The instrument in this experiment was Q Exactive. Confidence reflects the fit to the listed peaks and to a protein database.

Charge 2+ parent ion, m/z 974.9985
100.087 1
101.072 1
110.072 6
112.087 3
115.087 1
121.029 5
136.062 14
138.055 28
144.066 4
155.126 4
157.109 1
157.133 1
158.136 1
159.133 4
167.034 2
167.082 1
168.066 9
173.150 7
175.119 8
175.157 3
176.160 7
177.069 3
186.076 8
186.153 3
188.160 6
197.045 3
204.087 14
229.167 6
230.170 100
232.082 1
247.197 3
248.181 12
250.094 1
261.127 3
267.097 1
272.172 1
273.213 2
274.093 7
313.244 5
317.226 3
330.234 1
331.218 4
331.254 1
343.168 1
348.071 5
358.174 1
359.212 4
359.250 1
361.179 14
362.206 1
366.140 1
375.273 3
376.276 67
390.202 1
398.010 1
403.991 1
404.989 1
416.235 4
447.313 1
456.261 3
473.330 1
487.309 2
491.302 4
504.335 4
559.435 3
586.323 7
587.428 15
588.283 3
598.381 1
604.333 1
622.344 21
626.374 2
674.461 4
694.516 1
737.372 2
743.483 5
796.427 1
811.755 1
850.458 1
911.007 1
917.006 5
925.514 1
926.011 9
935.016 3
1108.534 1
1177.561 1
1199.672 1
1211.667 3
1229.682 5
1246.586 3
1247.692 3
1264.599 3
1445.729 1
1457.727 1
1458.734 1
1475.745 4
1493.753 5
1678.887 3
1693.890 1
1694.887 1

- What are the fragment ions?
  376.276 y1 | 491.302 y2 | 622.344 y3 | 737.372 y4 | 850.458 y5 | 1108.534 y7 | 587.428 b1 | 674.461 b2 | 359.250 y1-NH3 | 604.333 y3-H2O | 1177.561 y8-H3PO4 | 1264.599 y9-H3PO4 | 743.483 b3-H3PO4 | 1229.682 b7-H3PO4 | 1475.745 b9-H3PO4 | 559.435 a1 | 926.011 p-H3PO4++ | 230.170 tag ion

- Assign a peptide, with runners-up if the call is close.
  * [TMT6plex]-K[TMT6plex]SS[Phospho]EELDMDK[TMT6plex], 98%

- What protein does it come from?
  Zinc finger protein 704 (ZNF704, Q6ZNC4), residues 75 to 84.

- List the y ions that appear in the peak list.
  y1, y2, y3, y4, y5 and y7.